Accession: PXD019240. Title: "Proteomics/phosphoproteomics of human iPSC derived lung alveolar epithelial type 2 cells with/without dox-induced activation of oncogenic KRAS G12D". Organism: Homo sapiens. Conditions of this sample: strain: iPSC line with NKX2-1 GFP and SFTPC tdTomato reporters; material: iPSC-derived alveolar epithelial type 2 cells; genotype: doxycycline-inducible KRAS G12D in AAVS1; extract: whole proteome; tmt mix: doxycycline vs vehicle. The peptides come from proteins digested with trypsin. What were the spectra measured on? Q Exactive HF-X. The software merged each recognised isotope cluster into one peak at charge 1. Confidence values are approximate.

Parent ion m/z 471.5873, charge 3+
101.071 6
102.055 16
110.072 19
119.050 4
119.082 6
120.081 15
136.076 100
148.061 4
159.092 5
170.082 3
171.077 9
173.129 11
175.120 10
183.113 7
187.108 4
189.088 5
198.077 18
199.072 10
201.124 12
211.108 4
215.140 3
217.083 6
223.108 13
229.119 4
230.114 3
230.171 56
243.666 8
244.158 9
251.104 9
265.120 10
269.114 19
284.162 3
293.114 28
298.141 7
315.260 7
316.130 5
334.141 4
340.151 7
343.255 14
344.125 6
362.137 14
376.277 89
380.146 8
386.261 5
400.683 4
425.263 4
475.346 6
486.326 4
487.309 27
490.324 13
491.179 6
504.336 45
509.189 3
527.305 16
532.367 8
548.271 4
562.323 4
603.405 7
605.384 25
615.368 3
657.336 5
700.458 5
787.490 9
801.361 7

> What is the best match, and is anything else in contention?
{"ESYEVSLTQK[+229.1629]": 0.99}

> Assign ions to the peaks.
101.071 immonium Q | 102.055 a1 | 136.076 immonium Y | 173.129 internal SL-28 | 183.113 internal SL-18 | 187.108 internal VS | 189.088 a2 | 199.072 b2-18 | 201.124 internal SL | 211.108 internal EV-18 | 215.140 internal LT | 217.083 b2 | 223.108 internal SY-28 | 229.119 internal EV | 230.114 internal TQ | 230.171 whole tag | 244.158 y2-17(2+) | 251.104 internal SY | 265.120 internal YE-28 | 293.114 internal YE | 362.137 b3-18 | 376.277 y1 | 380.146 b3 | 486.326 y2-18 | 487.309 y2-17 | 491.179 b4-18 | 504.336 y2 | 509.189 b4 | 605.384 y3 | 700.458 y4-18 | 787.490 y5-18

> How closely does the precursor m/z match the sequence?
Since the calculated m/z is 471.5872, the error works out to +0.2 ppm.

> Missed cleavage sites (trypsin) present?
Count: 0.

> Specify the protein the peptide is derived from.
OCIA domain-containing protein 1 (OCIAD1, Q9NX40), residues 208 to 217.

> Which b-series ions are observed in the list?
b2, b3 and b4.